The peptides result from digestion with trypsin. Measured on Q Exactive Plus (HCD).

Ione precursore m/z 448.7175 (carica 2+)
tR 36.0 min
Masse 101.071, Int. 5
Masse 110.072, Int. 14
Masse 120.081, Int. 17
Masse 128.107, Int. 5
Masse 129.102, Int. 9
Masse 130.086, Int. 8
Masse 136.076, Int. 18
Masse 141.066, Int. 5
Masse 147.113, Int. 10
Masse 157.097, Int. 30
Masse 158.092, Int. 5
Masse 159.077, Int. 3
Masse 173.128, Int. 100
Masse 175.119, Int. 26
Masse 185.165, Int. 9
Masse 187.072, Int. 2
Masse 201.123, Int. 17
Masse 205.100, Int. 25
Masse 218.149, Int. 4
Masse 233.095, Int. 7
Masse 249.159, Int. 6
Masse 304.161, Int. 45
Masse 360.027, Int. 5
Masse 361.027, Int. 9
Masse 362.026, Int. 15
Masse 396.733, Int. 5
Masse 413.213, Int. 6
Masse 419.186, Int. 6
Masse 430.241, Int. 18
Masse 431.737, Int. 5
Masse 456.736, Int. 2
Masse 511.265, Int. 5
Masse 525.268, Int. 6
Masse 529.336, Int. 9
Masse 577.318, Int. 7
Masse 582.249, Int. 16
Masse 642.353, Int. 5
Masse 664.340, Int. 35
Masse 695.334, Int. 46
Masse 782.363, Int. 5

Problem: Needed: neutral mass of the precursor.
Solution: 895.420 Da, the result of (m/z minus 1.00728) times 2.

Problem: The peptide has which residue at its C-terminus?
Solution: R, arginine.

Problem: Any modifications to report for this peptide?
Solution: Nope.

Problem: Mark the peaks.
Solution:
175.119: y1 +R
430.241: y4 +PAS
664.340: y6 +SF
233.095: b2 +TM
158.092: y1-NH3
413.213: y4-NH3
205.100: a2
120.081: Imm-F

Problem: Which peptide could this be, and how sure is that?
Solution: TMSFPASR [high, 99%]